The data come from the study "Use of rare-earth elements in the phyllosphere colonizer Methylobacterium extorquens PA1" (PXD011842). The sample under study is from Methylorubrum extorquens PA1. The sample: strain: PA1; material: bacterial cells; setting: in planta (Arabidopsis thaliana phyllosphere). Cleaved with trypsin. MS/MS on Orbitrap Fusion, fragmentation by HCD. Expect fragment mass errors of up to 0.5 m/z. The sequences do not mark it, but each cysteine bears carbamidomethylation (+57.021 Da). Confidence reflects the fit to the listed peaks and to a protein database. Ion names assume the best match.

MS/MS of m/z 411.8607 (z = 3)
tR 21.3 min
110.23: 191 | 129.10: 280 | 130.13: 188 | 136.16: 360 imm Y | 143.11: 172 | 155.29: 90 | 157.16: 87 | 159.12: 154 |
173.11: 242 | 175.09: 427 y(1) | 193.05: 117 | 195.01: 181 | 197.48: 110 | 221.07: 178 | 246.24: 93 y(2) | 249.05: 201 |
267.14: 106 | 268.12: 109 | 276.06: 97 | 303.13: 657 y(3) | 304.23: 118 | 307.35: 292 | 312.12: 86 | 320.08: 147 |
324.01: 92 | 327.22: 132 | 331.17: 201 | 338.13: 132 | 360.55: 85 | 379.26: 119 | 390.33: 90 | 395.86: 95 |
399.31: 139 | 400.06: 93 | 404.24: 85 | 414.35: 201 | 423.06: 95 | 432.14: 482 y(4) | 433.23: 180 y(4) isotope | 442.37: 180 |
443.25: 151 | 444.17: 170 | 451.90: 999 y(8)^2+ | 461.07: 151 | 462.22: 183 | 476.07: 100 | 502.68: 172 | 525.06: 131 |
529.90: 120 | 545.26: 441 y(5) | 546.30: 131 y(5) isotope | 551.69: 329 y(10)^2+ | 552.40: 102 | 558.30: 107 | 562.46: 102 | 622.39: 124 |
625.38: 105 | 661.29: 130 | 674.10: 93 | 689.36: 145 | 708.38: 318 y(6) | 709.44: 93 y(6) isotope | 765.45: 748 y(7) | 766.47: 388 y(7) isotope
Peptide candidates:
1. MAEHGYLEGAR 99%
Modifications: none
Monoisotopic mass: 1232.5608 Da
Share of listed intensity explained: 45%
Bond coverage: 9 of 10
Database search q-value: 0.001
Precursor neutral mass: 1232.560 Da
Order taken from the database: A2-E3